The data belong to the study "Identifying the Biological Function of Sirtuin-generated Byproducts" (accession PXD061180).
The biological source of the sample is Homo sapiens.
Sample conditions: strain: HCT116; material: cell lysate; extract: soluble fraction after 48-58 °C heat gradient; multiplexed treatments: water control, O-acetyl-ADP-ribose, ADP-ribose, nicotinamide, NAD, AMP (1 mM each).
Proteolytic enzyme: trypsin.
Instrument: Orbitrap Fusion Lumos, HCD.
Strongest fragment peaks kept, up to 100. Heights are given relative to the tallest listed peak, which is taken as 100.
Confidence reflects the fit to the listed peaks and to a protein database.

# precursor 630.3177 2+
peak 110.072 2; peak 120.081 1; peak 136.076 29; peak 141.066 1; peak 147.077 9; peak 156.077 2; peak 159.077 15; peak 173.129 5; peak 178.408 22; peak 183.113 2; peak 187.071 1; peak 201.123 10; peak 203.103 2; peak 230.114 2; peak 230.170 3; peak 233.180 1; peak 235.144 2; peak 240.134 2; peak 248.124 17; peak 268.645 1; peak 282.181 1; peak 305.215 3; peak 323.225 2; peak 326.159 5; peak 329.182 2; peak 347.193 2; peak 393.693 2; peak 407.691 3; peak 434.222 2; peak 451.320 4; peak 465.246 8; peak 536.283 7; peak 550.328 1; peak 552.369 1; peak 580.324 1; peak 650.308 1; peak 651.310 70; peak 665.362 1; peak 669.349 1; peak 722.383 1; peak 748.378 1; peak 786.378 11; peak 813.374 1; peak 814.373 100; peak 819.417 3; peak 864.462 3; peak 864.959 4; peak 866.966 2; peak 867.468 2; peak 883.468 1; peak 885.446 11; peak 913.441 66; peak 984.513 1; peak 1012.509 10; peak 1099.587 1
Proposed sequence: [+304.2071]-C[+57.0215]ADYVVTGA
How sure: very strong, 99%
Alternatives: none found
Error: +1.6 ppm; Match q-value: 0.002; Protein: Phosphoserine aminotransferase (PSAT1, Q9Y617); Organism: Homo sapiens; Cleavage: one end was not made by the enzyme
Fragment annotation: imm(Y) 136.076, int(TG-H2O) 141.066, y2 147.077, int(TG) 159.077, int(VT-CO) 173.129, int(VT-H2O) 183.113, int(AD) 187.071, int(VT) 201.123, y3-H2O 230.114, y3 248.124, cleaved tag 305.215, y4-H2O 329.182, y4 347.193, b1 465.246, b2 536.283, b3 651.310, a4 786.378, b4 814.373, a5 885.446, b5 913.441, a6 984.513, b6 1012.509